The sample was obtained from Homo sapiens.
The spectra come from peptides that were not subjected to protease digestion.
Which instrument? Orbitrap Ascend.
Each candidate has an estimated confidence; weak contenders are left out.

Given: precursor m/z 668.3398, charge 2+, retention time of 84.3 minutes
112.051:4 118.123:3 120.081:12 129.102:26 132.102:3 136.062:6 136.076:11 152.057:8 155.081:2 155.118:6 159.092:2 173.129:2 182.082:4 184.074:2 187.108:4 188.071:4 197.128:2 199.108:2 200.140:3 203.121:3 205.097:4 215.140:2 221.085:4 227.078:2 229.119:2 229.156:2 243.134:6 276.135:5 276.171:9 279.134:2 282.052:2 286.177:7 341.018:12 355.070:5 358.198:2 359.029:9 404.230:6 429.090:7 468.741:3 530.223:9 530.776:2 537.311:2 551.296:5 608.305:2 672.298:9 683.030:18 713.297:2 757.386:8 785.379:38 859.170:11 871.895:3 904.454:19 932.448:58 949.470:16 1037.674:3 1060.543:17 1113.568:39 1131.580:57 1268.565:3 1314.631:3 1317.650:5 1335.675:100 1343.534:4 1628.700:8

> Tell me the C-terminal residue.
That is tryptophan (W).

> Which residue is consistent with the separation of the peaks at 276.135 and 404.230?
Peak-to-peak difference 128.095; matches lysine (K), residue mass 128.095.

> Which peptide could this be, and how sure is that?
REEDAALFKAW
Estimated confidence: 0.99
Lower-ranked matches: n/a

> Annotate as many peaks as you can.
y1 (205.10), y2 (276.14), y3 (404.23), y4 (551.30), b4 (530.22), b6 (672.30), b7 (785.38), b8 (932.45), b9 (1060.54), b9++ (530.78), b10 (1131.58), y8-NH3 (904.45), b10-H2O (1113.57), a7 (757.39), precursor (1335.68), internal-KA (200.14), internal-FK (276.17), F immonium (120.08), W immonium (159.09)

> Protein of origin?
Interferon regulatory factor 4 (IRF4, Q15306), residues 64 to 74.